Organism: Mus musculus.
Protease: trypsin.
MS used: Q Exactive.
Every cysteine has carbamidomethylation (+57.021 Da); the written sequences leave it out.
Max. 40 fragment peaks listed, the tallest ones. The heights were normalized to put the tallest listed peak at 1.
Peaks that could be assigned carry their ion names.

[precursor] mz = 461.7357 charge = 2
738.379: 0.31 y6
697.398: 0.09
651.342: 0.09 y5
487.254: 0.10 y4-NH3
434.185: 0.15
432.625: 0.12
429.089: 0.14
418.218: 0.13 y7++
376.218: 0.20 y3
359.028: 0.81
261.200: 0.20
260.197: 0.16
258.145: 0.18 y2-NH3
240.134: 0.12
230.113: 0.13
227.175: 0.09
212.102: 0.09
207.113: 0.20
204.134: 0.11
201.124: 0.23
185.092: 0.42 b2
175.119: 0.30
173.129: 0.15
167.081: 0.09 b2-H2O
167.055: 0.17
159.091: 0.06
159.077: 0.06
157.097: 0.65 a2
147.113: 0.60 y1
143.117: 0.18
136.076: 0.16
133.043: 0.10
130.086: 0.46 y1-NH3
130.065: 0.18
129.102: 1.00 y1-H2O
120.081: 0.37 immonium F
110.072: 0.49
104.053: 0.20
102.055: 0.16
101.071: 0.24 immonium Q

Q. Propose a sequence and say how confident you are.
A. SPSFQTQK [99%]

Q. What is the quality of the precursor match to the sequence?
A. The m/z calculates to 461.7351, so the error is +1.4 ppm.

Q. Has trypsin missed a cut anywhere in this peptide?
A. Missed sites: 0.

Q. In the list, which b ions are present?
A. b2.